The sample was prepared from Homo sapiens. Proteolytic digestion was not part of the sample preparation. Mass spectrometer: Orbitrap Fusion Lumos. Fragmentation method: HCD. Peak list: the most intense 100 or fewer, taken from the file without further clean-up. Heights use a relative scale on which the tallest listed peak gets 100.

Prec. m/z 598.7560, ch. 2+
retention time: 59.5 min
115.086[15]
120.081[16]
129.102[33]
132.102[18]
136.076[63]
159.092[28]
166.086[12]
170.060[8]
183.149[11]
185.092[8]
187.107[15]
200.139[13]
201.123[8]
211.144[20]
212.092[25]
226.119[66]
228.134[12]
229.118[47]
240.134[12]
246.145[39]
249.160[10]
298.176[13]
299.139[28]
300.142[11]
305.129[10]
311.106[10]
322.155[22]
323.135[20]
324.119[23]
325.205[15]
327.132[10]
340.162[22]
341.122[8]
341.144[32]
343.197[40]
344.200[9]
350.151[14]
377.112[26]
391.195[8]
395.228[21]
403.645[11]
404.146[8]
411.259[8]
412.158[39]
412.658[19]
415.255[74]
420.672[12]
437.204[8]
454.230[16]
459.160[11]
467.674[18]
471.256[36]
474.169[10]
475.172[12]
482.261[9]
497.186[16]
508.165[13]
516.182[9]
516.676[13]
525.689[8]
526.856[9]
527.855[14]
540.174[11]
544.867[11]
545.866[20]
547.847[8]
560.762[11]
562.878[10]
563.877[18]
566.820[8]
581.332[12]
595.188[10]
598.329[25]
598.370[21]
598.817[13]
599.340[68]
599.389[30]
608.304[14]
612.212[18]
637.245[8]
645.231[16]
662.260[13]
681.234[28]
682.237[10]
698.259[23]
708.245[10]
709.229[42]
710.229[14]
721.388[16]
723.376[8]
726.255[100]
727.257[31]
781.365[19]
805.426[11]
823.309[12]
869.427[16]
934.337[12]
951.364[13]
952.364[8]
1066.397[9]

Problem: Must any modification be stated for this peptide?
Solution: Yes, this peptide carries oxidation on M3.

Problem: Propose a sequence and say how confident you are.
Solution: WYM(ox)DNPQNL [0.99]

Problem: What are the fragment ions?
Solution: y1 = 132.102, Imm-Y = 136.076, Imm-W = 159.092, y2-H2O = 228.134, y2-NH3 = 229.118, y2 = 246.145, a2 = 322.155, internal-DNP = 327.132, internal-NPQ = 340.162, b2 = 350.151, internal-M(ox)DN = 377.112, y4-NH3 = 454.230, y4 = 471.256, internal-M(ox)DNP = 474.169, b3 = 497.186, internal-YM(ox)DN = 540.174, b4 = 612.212, b5-CH4SO = 662.260, a5 = 698.259, b5-H2O = 708.245, b5-NH3 = 709.229, b5-NH3 M+1 = 710.229, b5 = 726.255, b5 M+1 = 727.257, b6 = 823.309, b7-NH3 = 934.337, b7 = 951.364, b7 M+1 = 952.364

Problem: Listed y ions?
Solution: y1, y2 and y4.